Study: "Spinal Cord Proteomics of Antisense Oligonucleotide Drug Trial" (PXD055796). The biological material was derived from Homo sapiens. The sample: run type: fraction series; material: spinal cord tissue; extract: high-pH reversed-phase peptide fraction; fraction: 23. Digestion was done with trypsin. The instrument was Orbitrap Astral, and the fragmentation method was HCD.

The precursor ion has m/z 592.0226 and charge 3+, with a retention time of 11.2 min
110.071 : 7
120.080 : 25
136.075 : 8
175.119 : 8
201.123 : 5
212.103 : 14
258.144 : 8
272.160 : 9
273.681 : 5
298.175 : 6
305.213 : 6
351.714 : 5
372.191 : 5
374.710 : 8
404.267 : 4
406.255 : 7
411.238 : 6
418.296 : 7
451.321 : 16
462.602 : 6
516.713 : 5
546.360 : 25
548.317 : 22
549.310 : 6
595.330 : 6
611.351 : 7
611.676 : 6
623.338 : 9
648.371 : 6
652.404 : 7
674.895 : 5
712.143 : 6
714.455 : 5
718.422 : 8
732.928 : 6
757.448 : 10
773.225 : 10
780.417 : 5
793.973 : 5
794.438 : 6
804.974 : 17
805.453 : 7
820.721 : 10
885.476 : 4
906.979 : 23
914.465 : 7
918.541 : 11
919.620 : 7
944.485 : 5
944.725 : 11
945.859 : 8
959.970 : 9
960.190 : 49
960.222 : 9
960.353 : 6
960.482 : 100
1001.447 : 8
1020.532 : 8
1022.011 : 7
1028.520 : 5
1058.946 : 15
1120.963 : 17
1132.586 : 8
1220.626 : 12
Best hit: (+304.21)-IQPNVISGIPIYR, near certain
Calculated monoisotopic mass: 1773.0473 Da
Matched intensity: 16%
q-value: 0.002
Protein's organism: Homo sapiens
Measured neutral mass: 1773.046 Da
Specificity: one end was not made by the enzyme
Order not shown by the fragments: P3-N4, G8-I9, P10-Y12
Peak annotations:
ion	m/z
imm(Y)	136.075
y(1)	175.119
tag ion	305.213
b(1)	418.296
b(2)	546.360
y(4)	548.317
y(6)	718.422
b(4)	757.448
y(7)	805.453
y(8)	918.541